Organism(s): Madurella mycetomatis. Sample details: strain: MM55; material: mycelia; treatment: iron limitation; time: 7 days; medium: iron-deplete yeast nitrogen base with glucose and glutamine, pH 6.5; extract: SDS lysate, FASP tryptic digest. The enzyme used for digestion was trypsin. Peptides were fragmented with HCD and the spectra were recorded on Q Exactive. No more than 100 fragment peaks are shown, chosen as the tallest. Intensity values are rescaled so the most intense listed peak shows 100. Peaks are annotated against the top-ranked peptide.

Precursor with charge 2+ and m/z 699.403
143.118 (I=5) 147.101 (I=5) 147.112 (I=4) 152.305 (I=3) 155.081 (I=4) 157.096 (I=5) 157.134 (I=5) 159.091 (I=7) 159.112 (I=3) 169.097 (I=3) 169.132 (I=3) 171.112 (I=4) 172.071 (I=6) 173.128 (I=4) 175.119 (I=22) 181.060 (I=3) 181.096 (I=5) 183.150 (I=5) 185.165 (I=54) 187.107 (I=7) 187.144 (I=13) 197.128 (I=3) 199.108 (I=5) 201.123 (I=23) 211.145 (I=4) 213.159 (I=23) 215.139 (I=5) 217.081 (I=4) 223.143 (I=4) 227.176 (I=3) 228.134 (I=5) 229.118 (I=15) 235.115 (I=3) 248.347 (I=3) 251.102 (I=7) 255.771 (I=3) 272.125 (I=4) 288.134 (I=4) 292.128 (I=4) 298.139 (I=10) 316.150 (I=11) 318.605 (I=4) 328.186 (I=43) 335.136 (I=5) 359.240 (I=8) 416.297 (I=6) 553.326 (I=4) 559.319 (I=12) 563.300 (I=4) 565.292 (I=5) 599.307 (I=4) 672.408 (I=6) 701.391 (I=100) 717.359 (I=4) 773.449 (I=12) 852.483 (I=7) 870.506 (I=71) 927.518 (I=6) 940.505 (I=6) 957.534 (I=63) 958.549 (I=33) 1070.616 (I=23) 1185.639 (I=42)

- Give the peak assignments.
  y8: 870.506
y9: 957.534
a2: 185.165
b3: 328.186
y11: 1185.639
b2: 213.159
int(IS): 201.123
y10: 1070.616
y1: 175.119
int(ID): 229.118
int(TI-CO): 187.144
y5: 559.319
y7: 773.449
int(DIS): 316.150
int(DIS-H2O): 298.139
y3: 359.240
y9-NH3: 940.505
y6: 672.408
int(TI): 215.139
int(PT): 199.108
int(PT-H2O): 181.096
int(AEA): 272.125
int(IS-CO): 173.128
int(PT-CO): 171.112
int(TI-H2O): 197.128

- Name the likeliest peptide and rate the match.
  VIDISPTIAEAIR
Reliability: high

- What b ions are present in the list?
  b2 and b3.

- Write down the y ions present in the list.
  y1, y3, y5, y6, y7, y8, y9, y10 and y11.

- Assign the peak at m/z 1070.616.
  The identity of the m/z 1070.616 peak is y10: the last 10 residues (ISPTIAEAIR), charge 1+.